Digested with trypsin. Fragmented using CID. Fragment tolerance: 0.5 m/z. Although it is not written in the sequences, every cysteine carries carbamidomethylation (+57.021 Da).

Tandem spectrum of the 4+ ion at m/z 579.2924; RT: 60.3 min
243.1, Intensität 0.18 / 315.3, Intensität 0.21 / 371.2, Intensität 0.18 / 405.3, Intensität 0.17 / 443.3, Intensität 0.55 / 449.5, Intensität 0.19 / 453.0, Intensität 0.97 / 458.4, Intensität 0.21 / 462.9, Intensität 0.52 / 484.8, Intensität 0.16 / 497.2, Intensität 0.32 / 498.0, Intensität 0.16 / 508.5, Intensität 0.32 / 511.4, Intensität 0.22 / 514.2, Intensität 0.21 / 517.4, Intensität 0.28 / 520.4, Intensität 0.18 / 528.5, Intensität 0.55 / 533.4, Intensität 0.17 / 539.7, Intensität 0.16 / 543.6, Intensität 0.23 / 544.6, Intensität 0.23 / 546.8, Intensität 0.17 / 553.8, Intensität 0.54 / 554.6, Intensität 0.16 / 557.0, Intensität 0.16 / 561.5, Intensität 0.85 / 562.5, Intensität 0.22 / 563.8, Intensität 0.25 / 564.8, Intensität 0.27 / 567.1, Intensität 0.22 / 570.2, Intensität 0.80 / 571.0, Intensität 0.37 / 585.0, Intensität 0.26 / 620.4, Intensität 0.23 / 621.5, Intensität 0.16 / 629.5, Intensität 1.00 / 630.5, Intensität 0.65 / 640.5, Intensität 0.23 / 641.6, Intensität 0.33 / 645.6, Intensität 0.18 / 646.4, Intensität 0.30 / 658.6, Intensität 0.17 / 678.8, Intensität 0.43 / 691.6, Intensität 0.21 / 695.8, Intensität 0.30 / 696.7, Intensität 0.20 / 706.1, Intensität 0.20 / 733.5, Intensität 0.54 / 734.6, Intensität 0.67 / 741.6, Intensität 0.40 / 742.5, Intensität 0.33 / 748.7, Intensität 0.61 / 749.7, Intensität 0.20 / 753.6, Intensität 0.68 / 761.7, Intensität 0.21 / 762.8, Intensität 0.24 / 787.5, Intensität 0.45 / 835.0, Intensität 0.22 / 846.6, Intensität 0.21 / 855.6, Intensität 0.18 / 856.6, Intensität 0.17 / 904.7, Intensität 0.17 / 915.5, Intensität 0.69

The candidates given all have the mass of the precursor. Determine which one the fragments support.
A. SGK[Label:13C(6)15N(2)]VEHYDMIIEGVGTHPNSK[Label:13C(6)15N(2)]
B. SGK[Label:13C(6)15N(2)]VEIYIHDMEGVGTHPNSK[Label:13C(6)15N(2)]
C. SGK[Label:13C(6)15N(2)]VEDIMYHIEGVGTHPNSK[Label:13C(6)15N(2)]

Final answer: A, SGK[Label:13C(6)15N(2)]VEHYDMIIEGVGTHPNSK[Label:13C(6)15N(2)]. The b and y ion matches total 21 for A, 15 for B and 13 for C.

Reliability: high
Fragment annotation: 405.3 -> b7++, 453.0 -> y9++ or y4, 462.9 -> b8++, 517.4 -> y10++, 528.5 -> b9++, 585.0 -> b10++, 641.6 -> b11++, 646.4 -> b6, 695.8 -> y13++, 706.1 -> b12++, 734.6 -> b13++, 748.7 -> y7, 749.7 -> y7 M+1, 753.6 -> y14++, 835.0 -> y15++, 904.7 -> y9